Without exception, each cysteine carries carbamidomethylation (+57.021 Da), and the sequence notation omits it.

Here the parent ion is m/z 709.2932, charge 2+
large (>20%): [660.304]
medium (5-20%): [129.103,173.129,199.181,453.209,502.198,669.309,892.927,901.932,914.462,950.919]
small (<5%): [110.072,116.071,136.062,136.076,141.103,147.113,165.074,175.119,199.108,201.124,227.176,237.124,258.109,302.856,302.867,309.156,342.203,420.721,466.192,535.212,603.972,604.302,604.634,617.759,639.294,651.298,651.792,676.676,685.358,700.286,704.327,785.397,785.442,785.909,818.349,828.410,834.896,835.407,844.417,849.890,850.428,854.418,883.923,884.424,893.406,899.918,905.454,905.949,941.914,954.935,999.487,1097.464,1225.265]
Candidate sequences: {"LWDVRDS(ph)MCR": "90%"}
Modifications: phosphorylation on S7
Precursor mass error: +2.7 ppm
Intensity explained: 44%
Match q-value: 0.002
Source protein: Guanine nucleotide-binding protein G(I)/G(S)/G(T) subunit beta-2 (GNB2, P62879)
Protein positions: 210-219
Order not fixed by the main ion series: L1-D3, V4-D6, M8-C9
Fragment matches:
  660.304 precursor-H3PO4^2
  453.209 y7-H3PO4^2
  502.198 y7^2
  175.119 y1
  785.397 b6
  466.192 y3
  700.286 precursor-H2O^2
  535.212 y4-H3PO4
  854.418 b7-H3PO4

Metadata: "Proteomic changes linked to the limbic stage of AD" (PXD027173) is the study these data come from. The sample was taken from Homo sapiens. The digestion used trypsin. The fragmentation method was HCD, and the measurements were made on Q Exactive HF.